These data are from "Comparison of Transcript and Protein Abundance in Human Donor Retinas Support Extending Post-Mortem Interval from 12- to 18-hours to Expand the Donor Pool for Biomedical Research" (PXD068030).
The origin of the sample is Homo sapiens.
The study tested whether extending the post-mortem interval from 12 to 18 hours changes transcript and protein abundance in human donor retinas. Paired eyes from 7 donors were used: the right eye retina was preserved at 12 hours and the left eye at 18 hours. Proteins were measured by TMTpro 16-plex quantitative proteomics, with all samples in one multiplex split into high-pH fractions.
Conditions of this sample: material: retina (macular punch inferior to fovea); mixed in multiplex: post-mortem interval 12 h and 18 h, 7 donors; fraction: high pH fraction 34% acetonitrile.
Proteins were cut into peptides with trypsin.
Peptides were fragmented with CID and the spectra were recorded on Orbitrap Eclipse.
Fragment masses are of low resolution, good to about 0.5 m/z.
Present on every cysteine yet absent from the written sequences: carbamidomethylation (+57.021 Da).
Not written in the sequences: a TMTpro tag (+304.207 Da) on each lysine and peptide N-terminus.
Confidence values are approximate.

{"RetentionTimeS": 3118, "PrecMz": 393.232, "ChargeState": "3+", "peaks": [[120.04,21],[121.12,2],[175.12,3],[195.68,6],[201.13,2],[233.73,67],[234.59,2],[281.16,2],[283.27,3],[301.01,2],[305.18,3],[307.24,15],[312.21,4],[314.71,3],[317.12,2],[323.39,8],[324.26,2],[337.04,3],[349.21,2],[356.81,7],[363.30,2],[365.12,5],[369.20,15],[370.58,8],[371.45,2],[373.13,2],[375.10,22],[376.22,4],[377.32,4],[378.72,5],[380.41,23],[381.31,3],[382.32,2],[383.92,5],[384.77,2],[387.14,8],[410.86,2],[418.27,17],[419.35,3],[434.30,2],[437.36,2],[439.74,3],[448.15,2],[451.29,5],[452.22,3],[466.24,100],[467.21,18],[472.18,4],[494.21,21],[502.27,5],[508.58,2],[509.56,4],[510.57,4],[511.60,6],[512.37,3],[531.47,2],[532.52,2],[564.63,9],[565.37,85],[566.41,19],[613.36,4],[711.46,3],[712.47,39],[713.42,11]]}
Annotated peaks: y1 +R at 175.12, y2 +H at 312.21, y3 +G at 369.20, y4 +P at 466.24, y4^2 at 233.73, y5 +F at 613.36, y5^2 at 307.24, b1 +I at 418.27, b2 +F at 565.37, b3 +F at 712.47, b6^2 +PGH at 502.27, p-H2O^3 at 387.14, imm F at 120.04, b1 13C at 419.35, y4 13C at 467.21, b2 13C at 566.41, b3 13C at 713.42
Top candidate: IFFPGHR
Probability correct: 0.99
PTMs: only the fixed ones; Monoisotopic mass: 1176.6729 Da; Share of listed intensity explained: 67%; Backbone bonds with an ion: 6 of 6; Protein match: Plexin-B1 (PLXNB1, O43157); Organism: Homo sapiens; Residues the ladder does not order: none